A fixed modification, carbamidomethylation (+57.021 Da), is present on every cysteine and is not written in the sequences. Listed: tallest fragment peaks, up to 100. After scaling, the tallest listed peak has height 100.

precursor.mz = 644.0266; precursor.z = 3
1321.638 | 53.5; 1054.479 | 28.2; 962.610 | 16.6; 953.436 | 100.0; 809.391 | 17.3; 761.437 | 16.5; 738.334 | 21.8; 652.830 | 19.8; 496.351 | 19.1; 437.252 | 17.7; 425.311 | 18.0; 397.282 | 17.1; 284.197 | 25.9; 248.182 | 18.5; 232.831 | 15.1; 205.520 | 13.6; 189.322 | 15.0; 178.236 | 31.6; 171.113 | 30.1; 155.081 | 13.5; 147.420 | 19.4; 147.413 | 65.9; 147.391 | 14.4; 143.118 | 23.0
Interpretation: AVLLVLPGLTGSADADYVR
Confidence in the match: 99%
Molecular formula: C87H144N22O27; Mass error: +0.4 ppm; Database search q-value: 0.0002
Ions assigned:
ion	m/z
y(9)	953.436
y(13)	1321.638
b(2)	171.113
y(10)	1054.479
b(3)	284.197
a(2)	143.118
y(6)	738.334
b(5)	496.351
internal VLLV	425.311
y(3)	437.252
y(7)	809.391
b(4)	397.282
internal PG	155.081

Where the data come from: Species in the dataset: Spodoptera frugiperda and Trichoplusia ni. Recorded for this sample: strain: High Five; material: cells; extract: tryptic peptides, high pH reversed-phase prefractionated; method: MaxQuant Andromeda peak list, HCD FTMS. Protein digestion was performed with trypsin. The peak lists were processed by MaxQuant, which moves fragments of known charge to their 1+ m/z.